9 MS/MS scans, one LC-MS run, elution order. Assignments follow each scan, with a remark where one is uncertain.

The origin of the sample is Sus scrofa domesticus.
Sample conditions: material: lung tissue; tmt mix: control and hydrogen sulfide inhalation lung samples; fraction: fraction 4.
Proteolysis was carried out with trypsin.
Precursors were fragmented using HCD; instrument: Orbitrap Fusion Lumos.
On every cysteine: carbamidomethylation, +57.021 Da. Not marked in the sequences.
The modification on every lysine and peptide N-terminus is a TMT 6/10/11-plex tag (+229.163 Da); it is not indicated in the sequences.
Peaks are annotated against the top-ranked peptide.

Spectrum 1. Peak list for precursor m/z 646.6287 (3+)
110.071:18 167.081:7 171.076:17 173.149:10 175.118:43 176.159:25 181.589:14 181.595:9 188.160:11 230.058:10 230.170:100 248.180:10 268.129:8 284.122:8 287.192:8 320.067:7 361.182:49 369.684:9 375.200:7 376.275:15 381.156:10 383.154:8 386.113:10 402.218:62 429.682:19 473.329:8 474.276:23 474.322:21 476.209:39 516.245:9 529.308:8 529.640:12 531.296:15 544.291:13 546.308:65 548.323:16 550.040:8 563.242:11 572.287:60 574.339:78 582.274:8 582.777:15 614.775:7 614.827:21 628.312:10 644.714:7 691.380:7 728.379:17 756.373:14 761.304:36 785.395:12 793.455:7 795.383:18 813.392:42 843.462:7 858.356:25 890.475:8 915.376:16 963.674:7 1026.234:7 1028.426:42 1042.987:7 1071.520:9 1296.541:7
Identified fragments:
- 175.118: y1 +R
- 361.182: y3 +GE
- 476.209: y4 +D
- 761.304: y7 +P(+15.99)GD
- 381.156: y7(2+)
- 858.356: y8 +P
- 429.682: y8(2+)
- 915.376: y9 +G
- 1028.426: y10 +P(+15.99)
- 563.242: y11(2+) +P
- 287.192: b1 +G
- 402.218: b2 +D
- 572.287: b4 +P(+15.99)G
- 756.373: b6 +PS
- 813.392: b7 +G
- 795.383: b7-H2O
- 544.291: a4
- 728.379: a6
- 785.395: a7
- 268.129: P(+15.99)GP internal
- 383.154: DP(+15.99)GP internal
- 230.170: cleaved tag
Potential peptides:
  GDP(+15.99)GPSGPP(+15.99)GPP(+15.99)GDDGER: leaning, 75%
Observed mass: 1936.864 Da

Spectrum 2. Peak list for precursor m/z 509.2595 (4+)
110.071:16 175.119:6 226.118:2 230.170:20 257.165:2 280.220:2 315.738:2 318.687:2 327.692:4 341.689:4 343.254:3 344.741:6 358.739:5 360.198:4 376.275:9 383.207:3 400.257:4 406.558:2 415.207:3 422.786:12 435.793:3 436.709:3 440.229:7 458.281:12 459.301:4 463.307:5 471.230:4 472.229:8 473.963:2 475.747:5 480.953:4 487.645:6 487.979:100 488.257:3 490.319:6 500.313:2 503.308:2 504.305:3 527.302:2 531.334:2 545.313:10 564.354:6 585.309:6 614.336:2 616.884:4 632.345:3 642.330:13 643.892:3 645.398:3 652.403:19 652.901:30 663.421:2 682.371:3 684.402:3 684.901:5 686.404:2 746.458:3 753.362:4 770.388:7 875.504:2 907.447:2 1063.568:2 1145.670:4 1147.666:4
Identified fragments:
- 175.119: y1 +R
- 360.198: y3 +AN
- 488.257: y4 +Q
- 585.309: y5 +P
- 642.330: y6 +G
- 770.388: y7 +Q
- 907.447: y8 +H
- 343.254: b1 +L
- 458.281: b2 +N(+0.98)
- 545.313: b3 +S
- 682.371: b4 +H
- 341.689: b4(2+)
- 415.207: b5(2+) +M(+15.99)
- 472.229: b6(2+) +N
- 471.230: y4-NH3
- 753.362: y7-NH3
- 527.302: b3-H2O
- 1063.568: b8-CH4SO
- 110.071: immonium H
- 230.170: cleaved tag
Potential peptides:
  LN(+0.98)SHM(+15.99)NALHQGPQANR: confident, 99%
Theoretical neutral mass: 2033.0064 Da | Precursor error: +1.2 ppm | Observed mass: 2033.009 Da

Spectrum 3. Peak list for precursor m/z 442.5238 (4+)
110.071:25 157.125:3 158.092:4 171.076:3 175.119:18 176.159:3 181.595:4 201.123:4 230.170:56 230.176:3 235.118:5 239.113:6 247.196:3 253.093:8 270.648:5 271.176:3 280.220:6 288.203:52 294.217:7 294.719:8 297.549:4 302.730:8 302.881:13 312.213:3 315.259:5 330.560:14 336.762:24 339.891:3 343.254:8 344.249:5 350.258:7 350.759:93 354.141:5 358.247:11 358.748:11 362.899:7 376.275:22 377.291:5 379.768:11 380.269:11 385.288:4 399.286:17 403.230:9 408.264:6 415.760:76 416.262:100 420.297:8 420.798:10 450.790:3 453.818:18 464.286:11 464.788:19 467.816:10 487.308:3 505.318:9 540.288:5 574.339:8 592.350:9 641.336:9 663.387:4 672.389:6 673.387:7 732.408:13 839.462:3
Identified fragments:
- 376.275: y1 +K
- 505.318: y2 +E
- 592.350: y3 +S
- 663.387: y4 +A
- 732.408: y5 +S(-18.01)
- 343.254: b1 +I
- 350.759: b2(2+) +K
- 399.286: b3(2+) +P
- 467.816: b4(2+) +H
- 312.213: b4(3+)
- 487.308: y2-H2O
- 574.339: y3-H2O
- 315.259: a1
- 110.071: immonium H
- 230.170: cleaved tag
Potential peptides:
  IKPHTS(-18.01)ASEK: fairly confident, 85%
Theoretical neutral mass: 1766.0659 Da | Precursor error: +0.1 ppm | Observed mass: 1766.066 Da

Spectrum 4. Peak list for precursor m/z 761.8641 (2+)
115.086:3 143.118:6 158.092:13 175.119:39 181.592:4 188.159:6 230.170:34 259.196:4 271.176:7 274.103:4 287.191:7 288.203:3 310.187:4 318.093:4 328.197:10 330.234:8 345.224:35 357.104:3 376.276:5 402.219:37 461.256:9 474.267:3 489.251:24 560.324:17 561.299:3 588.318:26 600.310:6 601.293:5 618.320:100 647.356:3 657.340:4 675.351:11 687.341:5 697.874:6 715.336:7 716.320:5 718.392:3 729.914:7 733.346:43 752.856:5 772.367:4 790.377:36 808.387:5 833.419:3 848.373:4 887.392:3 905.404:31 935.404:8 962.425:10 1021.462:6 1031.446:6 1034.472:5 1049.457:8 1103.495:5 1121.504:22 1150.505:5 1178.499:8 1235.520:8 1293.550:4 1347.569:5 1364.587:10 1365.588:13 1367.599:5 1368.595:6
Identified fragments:
- 175.119: y1 +R
- 288.203: y2 +L
- 345.224: y3 +G
- 474.267: y4 +E
- 561.299: y5 +S
- 618.320: y6 +G
- 733.346: y7 +N(+0.98)
- 848.373: y8 +D
- 935.404: y9 +S
- 1034.472: y10 +V
- 1121.504: y11 +S
- 287.191: b1 +G
- 402.219: b2 +D
- 489.251: b3 +S
- 588.318: b4 +V
- 675.351: b5 +S
- 790.377: b6 +D
- 905.404: b7 +N(+0.98)
- 962.425: b8 +G
- 1049.457: b9 +S
- 1178.499: b10 +E
- 1235.520: b11 +G
- 158.092: y1-NH3
- 271.176: y2-NH3
- 328.197: y3-NH3
- 600.310: y6-H2O
- 601.293: y6-NH3
- 715.336: y7-H2O
- 716.320: y7-NH3
- 1103.495: y11-H2O
- 657.340: b5-H2O
- 772.367: b6-H2O
- 887.392: b7-H2O
- 1031.446: b9-H2O
- 259.196: a1
- 461.256: a3
- 560.324: a4
- 647.356: a5
- 1021.462: a9
- 1150.505: a10
- 752.856: precursor-H2O(2+)
- 274.103: GSE internal
- 318.093: SDN(+0.98) internal
- 230.170: cleaved tag
Potential peptides:
  GDSVSDN(+0.98)GSEGLR: confident, 99%
Theoretical neutral mass: 1521.7110 Da | Precursor error: +1.7 ppm | Observed mass: 1521.714 Da

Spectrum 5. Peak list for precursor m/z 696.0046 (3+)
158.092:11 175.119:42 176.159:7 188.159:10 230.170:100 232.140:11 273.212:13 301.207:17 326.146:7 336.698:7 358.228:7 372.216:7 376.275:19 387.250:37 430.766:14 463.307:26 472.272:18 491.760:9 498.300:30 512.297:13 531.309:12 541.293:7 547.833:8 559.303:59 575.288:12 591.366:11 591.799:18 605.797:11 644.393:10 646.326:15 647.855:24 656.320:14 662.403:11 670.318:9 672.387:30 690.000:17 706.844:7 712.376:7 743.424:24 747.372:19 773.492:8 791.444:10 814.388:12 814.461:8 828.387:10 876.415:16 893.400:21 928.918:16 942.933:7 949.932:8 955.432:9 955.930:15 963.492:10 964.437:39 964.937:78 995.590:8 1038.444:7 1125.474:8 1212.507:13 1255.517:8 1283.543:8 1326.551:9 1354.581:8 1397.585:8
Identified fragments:
- 175.119: y1 +R
- 232.140: y2 +G
- 575.288: y6
- 646.326: y7 +A
- 747.372: y8 +T
- 876.415: y9 +E
- 893.400: y19(2+)
- 301.207: b1 +A
- 358.228: b2 +G
- 472.272: b3 +N
- 559.303: b4 +S
- 672.387: b5 +L
- 743.424: b6 +A
- 814.461: b7 +A
- 158.092: y1-NH3
- 1255.517: y13-NH3
- 1326.551: y14-NH3
- 1397.585: y15-NH3
- 541.293: b4-H2O
- 273.212: a1
- 531.309: a4
- 644.393: a5
- 690.000: precursor-H2O(3+)
- 230.170: cleaved tag
Potential peptides:
  AGNSLAASSAEETAGSAQGR with a sodium ion in place of a proton (+21.982 Da) (unlocalised): fairly confident, 90%
Observed mass: 2084.992 Da

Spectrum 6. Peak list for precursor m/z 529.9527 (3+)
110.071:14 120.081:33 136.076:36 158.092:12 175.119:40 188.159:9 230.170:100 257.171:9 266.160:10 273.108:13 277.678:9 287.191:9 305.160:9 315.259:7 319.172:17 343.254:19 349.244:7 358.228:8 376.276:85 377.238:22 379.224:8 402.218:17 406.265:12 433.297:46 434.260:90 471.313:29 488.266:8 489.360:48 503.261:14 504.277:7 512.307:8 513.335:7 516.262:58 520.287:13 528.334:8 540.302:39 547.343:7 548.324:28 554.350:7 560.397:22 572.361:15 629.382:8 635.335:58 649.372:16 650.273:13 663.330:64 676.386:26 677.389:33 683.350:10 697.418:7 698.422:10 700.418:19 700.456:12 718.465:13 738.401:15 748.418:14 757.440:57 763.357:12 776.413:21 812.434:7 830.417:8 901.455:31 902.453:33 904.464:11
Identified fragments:
- 175.119: y1 +R
- 319.172: y3 +GS
- 650.273: y6 +SED
- 763.357: y7 +L
- 287.191: b1 +G
- 434.260: b2 +F
- 158.092: y1-NH3
- 406.265: a2
- 120.081: immonium F
- 230.170: cleaved tag
Potential peptides:
  GFPPPVLSEDGSR at M+1: confident, 99%
Theoretical neutral mass: 1585.8303 Da | Observed mass: 1586.836 Da (M+1 peak)

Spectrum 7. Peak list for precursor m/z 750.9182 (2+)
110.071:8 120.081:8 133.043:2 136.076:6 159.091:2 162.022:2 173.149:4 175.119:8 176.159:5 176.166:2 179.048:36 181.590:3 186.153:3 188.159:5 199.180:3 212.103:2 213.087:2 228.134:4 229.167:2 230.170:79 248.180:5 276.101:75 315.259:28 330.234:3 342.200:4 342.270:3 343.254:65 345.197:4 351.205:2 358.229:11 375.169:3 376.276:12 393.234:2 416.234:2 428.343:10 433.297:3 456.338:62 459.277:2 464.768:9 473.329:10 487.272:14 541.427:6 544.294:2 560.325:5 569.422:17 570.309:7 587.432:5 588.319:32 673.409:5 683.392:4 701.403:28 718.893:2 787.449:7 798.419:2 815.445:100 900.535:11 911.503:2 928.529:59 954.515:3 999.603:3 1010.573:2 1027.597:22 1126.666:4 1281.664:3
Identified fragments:
- 179.048: y1 +C
- 276.101: y2 +P
- 375.169: y3 +V
- 358.229: b1 +Q
- 487.272: b2 +E
- 588.319: b3 +T
- 701.403: b4 +I
- 815.445: b5 +N
- 928.529: b6 +L
- 1027.597: b7 +V
- 1126.666: b8 +V
- 570.309: b3-H2O
- 683.392: b4-H2O
- 798.419: b5-NH3
- 911.503: b6-NH3
- 1010.573: b7-NH3
- 330.234: a1
- 459.277: a2
- 560.325: a3
- 673.409: a4
- 787.449: a5
- 900.535: a6
- 999.603: a7
- 228.134: IN internal
- 133.043: immonium C(cam)
- 230.170: cleaved tag
Potential peptides:
  QETINLVVVPC: confident, 99%
Theoretical neutral mass: 1499.8221 Da | Precursor error: -0.1 ppm | Observed mass: 1499.822 Da | Specificity: one end was not made by the enzyme

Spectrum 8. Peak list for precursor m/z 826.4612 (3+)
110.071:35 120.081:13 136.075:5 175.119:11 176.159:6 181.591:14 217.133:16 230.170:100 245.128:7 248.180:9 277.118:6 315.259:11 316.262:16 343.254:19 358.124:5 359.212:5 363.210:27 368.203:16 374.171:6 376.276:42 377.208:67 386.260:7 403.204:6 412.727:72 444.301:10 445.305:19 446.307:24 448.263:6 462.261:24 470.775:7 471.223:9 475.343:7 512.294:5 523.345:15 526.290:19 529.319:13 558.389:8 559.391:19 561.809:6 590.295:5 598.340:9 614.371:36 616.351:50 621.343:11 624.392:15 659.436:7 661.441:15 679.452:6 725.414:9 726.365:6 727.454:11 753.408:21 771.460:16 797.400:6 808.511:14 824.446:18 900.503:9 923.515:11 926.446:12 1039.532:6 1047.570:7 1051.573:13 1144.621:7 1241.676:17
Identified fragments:
- 376.276: y1 +K
- 523.345: y2 +F
- 624.392: y3 +T
- 771.460: y4 +F
- 900.503: y5 +E
- 1047.570: y6 +F
- 1144.621: y7 +P
- 1241.676: y8 +P
- 621.343: y8(2+)
- 359.212: b1 +E
- 529.319: b3 +GL
- 616.351: b4 +S
- 753.408: b5 +H
- 377.208: b5(2+)
- 824.446: b6 +A
- 412.727: b6(2+)
- 923.515: b7 +V
- 462.261: b7(2+)
- 1051.573: b8 +Q
- 526.290: b8(2+)
- 561.809: b9(2+) +A
- 598.340: b4-H2O
- 368.203: b5-H2O(2+)
- 725.414: a5
- 217.133: PF-CO internal
- 245.128: PF internal
- 277.118: FE internal
- 374.171: PFE internal
- 471.223: PPFE internal
- 110.071: immonium H
- 120.081: immonium F
- 230.170: cleaved tag
Potential peptides:
  EGLSHAVQAIPPFEFTFK at M+1: confident, 99%
Theoretical neutral mass: 2475.3568 Da | Observed mass: 2476.362 Da (M+1 peak)

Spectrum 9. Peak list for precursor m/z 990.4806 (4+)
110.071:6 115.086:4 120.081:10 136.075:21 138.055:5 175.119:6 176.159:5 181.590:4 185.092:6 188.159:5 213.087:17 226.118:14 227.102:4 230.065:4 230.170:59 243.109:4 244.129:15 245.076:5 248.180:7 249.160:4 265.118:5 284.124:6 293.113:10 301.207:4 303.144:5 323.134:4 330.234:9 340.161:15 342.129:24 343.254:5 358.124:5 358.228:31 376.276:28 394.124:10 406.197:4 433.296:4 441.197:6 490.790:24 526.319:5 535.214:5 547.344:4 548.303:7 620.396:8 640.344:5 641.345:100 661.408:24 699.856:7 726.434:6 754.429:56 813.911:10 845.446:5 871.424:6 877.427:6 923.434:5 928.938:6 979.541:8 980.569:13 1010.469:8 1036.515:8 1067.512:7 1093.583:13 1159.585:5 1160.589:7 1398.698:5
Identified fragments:
- 376.276: y1 +K
- 661.408: y4 +PST
- 980.569: y6 +YR
- 490.790: y6(2+)
- 548.303: y7(2+) +D
- 1398.698: y10 +STD
- 699.856: y10(2+)
- 813.911: y12(2+) +VE
- 871.424: y13(2+) +D
- 928.938: y14(2+) +D
- 1010.469: y15(2+) +Y
- 358.228: b1 +Q
- 526.319: b3 +PA
- 641.345: b4 +D
- 754.429: b5 +I
- 979.541: b7 +PQ
- 1093.583: b8 +N
- 330.234: a1
- 726.434: a5
- 185.092: PS internal
- 213.087: PD internal
- 226.118: PQ internal
- 243.109: QN internal
- 245.076: DE internal
- 265.118: YE-CO internal
- 284.124: PAD internal
- 293.113: YE internal
- 340.161: PQN internal
- 342.129: PDE internal
- 394.124: YDD internal
- 406.197: YEL internal
- 441.197: PDEV internal
- 136.075: immonium Y
- 230.170: cleaved tag
Potential peptides:
  QPADIPQNPDEVYELYDDVESTDDYRPSTK at M+1: confident, 99%
Theoretical neutral mass: 3956.8845 Da | Observed mass: 3957.893 Da (M+1 peak)